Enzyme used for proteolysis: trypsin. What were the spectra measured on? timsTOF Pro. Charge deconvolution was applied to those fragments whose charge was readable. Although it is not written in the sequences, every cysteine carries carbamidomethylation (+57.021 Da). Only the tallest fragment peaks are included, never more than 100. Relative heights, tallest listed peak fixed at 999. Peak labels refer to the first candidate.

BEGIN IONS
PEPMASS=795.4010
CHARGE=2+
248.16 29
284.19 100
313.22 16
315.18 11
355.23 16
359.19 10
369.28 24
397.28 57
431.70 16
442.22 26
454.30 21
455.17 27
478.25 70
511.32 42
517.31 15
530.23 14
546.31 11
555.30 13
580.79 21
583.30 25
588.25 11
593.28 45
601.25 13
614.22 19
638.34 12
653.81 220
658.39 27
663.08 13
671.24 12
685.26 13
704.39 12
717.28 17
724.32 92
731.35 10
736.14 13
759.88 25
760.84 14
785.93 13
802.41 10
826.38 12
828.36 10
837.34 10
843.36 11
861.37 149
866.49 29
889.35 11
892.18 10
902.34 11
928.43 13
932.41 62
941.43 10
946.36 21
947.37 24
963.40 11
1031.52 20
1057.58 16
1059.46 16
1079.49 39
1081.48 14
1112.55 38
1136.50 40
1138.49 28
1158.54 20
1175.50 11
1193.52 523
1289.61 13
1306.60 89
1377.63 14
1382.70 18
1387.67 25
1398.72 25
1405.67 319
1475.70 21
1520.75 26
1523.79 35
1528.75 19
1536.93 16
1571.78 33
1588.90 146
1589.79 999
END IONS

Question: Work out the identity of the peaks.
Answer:
y2: 248.16
y4: 478.25
y5: 593.28
y6: 724.32
y7: 861.37
y8: 932.41
y9: 1079.49
y10: 1136.50
y11: 1193.52
y12: 1306.60
y12++: 653.81
y13: 1405.67
y14++: 759.88
b3: 284.19
b4: 397.28
b5: 454.30
b6: 511.32
b7: 658.39
b9: 866.49
b11: 1112.55
y3-H2O: 359.19
y7-H2O: 843.36
y11-H2O++: 588.25
y13-H2O: 1387.67
a4: 369.28
p: 1589.79
internal AHMD: 455.17

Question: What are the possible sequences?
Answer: ALVLGGFAHMDTETK
Chance of being right: 99%

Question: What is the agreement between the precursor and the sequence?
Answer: That is an error of -2.8 ppm, since the calculated m/z is 795.4032.

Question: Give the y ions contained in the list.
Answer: y2, y4, y5, y6, y7, y8, y9, y10, y11, y12, y13 and y14.

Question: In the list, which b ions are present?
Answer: b3, b4, b5, b6, b7, b9 and b11.

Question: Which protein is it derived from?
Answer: Exportin-4 (Xpo4, Q9ESJ0), residues 754 to 768.